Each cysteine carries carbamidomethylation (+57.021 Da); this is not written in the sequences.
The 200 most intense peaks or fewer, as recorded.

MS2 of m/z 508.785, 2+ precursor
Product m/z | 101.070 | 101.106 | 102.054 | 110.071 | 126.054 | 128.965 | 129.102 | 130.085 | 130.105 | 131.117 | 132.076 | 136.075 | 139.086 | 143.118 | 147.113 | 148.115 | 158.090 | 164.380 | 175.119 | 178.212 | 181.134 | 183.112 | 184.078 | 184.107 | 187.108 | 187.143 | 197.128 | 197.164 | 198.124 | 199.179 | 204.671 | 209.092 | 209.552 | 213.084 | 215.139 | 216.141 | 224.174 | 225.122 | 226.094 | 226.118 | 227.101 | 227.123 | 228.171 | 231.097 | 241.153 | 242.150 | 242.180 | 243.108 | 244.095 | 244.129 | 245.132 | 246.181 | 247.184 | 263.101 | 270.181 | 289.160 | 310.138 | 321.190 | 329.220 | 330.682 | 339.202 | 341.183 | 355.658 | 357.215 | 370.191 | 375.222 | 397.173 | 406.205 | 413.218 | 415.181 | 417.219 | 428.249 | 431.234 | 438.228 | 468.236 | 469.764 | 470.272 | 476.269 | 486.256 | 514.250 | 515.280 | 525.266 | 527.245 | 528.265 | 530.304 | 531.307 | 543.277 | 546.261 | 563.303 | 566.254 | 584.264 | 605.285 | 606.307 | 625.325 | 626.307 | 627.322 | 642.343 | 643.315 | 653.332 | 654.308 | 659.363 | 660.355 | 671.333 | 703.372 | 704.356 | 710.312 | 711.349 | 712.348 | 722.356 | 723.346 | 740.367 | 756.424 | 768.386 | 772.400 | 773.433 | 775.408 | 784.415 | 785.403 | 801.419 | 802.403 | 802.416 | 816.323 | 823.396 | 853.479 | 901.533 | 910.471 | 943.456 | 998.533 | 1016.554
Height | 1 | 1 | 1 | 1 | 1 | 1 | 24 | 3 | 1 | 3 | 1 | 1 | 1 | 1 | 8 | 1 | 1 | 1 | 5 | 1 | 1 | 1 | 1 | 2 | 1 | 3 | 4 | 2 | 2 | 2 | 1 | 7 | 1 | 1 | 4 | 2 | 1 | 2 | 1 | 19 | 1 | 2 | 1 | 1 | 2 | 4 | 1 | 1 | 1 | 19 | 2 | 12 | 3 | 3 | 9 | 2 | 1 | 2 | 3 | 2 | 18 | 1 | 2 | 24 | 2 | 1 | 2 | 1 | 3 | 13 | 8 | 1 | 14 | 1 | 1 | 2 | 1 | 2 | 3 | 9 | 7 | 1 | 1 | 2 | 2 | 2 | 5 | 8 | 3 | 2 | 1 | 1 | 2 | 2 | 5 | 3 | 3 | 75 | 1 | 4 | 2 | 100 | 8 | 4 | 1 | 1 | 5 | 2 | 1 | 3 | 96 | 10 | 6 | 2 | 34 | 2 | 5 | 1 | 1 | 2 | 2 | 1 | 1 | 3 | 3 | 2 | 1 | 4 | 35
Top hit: DKLPSTEVK
Est. probability: 99%
Next best: none in contention
Mods: none; Calculated mass: 1015.5550 Da; Share of listed intensity explained: 46%; Observed mass: 1015.555 Da; Order not shown by the fragments: none
Identified fragments: K immonium 101.106 | E immonium 102.054 | y1-H2O 129.102 | y1-NH3 130.085 | y1-H2O M+1 130.105 | y1 147.113 | y1 M+1 148.115 | b2-H2O 226.118 | b2-NH3 227.101 | b2-H2O M+1 227.123 | y2-H2O 228.171 | b2 244.129 | b2 M+1 245.132 | y2 246.181 | y2 M+1 247.184 | a3 329.220 | y6²⁺ 330.682 | b3-H2O 339.202 | b3 357.215 | y3 375.222 | int(PSTE) 415.181 | y4 476.269 | int(PSTEV) 514.250 | y5 563.303 | b6 642.343 | y6 660.355 | y7 773.433 | y8 901.533 | prec 1016.554

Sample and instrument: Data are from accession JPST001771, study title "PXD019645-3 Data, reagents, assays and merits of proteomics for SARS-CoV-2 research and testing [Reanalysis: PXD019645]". Digestion was done with trypsin. Measurements were performed with Orbitrap Fusion Lumos as the instrument.